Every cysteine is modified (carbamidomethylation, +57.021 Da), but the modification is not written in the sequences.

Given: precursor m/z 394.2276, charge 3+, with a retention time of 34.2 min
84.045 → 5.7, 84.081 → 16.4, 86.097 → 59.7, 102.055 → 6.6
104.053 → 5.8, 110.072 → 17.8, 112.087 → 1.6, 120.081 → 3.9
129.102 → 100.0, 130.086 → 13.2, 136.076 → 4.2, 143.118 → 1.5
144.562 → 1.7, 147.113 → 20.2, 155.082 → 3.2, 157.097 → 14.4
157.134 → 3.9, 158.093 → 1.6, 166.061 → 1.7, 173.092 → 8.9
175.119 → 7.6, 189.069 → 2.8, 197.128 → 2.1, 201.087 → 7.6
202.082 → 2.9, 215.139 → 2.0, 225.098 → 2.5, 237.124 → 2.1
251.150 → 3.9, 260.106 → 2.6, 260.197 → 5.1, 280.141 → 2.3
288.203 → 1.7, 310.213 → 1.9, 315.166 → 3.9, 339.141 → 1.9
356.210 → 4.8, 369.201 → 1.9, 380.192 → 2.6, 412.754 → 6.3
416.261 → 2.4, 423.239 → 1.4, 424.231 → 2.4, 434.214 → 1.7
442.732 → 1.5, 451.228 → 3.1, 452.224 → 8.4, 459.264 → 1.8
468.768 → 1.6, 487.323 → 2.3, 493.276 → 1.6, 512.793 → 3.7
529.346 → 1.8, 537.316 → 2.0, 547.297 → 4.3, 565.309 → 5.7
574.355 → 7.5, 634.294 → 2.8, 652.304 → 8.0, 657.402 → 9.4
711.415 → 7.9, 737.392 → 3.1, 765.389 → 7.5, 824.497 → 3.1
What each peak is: y1 +K at 147.113, y2 +I at 260.197, y4 +QV at 487.323, y5 +S at 574.355, y6 +H at 711.415, y6(2+) at 356.210, y7 +L at 824.497, y7(2+) at 412.754, y1-18 at 129.102, y1-17 at 130.086, SQV internal at 315.166, HSQV internal at 452.224, immonium Q-17 at 84.045, immonium K-17 at 84.081, immonium L/I at 86.097, immonium H at 110.072
Candidates, best first:
#1 QLDLHSQVIK (99%)
Formula: C52H89N15O16; Monoisotopic mass: 1179.6612 Da; Matched intensity: 62%; Cleavages seen: 6 of 9; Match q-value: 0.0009; Protein: Myomesin 2a (myom2a, A0A8C4HZV0); Location: 11-20; Organism: Dicentrarchus labrax

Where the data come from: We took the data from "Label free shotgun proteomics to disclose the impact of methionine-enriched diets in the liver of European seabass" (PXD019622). The sample material stems from Dicentrarchus labrax. Conditions of this sample: material: liver; time: 85 days of feeding. The proteins were cleaved with trypsin. Spectrometer: Q Exactive.